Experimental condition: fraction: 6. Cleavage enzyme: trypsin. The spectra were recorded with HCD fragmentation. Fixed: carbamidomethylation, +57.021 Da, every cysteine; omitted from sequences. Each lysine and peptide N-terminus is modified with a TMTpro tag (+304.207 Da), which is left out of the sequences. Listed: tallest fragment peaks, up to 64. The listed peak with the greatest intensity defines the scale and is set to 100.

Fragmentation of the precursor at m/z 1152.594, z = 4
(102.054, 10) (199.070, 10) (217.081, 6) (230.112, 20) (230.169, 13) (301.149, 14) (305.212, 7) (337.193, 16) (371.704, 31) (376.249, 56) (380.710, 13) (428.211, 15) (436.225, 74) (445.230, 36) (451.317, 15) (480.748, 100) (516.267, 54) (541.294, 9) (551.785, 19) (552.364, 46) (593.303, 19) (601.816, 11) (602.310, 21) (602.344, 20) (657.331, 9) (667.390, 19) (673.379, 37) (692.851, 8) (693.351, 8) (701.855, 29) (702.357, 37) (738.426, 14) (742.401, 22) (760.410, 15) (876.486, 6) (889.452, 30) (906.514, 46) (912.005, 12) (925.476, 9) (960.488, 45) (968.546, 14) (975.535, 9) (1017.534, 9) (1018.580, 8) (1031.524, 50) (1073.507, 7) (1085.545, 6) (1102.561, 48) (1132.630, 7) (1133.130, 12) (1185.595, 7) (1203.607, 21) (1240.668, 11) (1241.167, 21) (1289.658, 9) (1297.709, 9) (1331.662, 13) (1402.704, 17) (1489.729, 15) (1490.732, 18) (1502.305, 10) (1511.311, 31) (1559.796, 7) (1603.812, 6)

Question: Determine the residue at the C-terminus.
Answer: K (lysine).

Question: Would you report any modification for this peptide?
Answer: Yes, report phosphorylation on S30.

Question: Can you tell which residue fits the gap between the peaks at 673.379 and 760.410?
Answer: The distance between the peaks is 87.031, which fits the residue mass of serine (S), 87.032.

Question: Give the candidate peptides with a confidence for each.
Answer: APEASEAAATQASPTTQLSETQVLATENKS[+79.9663]PAADTK, 95%

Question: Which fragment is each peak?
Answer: {"376.249": "b(1)", "1031.524": "b(8)", "1102.561": "b(9)", "906.514": "y(6)", "552.364": "y(2)", "960.488": "b(7)", "673.379": "b(4)", "889.452": "b(6)", "742.401": "b(5)-H2O", "1203.607": "b(10)", "1241.167": "y(18)-H3PO4++ iso1", "230.112": "TQ internal", "602.344": "b(3)", "667.390": "y(3)", "1490.732": "b(13) iso1", "1402.704": "b(12)", "1489.729": "b(13)", "428.211": "PTTQ internal", "451.317": "y(1)", "760.410": "b(5)", "968.546": "y(13)-H3PO4++", "738.426": "y(4)", "301.149": "ATQ internal", "1331.662": "b(11)", "912.005": "y(12)-H3PO4++", "1133.130": "y(16)-H3PO4++ iso1", "1240.668": "y(18)-H3PO4++", "102.054": "E immonium", "199.070": "SE-H2O internal", "1017.534": "y(13)++", "1289.658": "y(18)++", "541.294": "PTTQL internal", "975.535": "y(7)-H3PO4", "925.476": "y(11)++", "1559.796": "y(23)++", "1073.507": "y(7)", "1185.595": "b(10)-H2O", "305.212": "cleaved tag", "1132.630": "y(16)-H3PO4++", "217.081": "SE internal", "876.486": "y(11)-H3PO4++"}

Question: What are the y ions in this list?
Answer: y1, y2, y3, y4, y6, y7, y11, y13, y18 and y23.